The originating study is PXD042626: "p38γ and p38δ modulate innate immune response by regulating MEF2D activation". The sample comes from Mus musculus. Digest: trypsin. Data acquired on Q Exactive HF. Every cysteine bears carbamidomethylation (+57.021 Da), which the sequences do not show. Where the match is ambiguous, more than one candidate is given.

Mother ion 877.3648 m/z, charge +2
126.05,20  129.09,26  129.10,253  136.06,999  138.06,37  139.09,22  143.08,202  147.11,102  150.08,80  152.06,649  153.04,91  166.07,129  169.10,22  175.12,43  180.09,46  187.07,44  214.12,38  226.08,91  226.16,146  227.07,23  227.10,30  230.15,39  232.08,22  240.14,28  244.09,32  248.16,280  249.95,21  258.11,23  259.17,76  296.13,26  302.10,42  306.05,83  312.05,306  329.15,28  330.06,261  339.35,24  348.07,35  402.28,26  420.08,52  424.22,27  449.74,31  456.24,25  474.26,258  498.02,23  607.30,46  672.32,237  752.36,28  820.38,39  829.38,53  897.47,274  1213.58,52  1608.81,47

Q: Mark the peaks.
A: y1 147.11 | y2 248.16 | y4 474.26 | b2 143.08 | b3 214.12 | b4 329.15 | y1-18 129.10 | y2-18 230.15 | y4-18 456.24 | y6-98 672.32 | y8-98 897.47 | AAD internal 258.11 | ADD internal 302.10

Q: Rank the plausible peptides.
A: AAADDGEEPKS[+79.9663]EPETK 0.99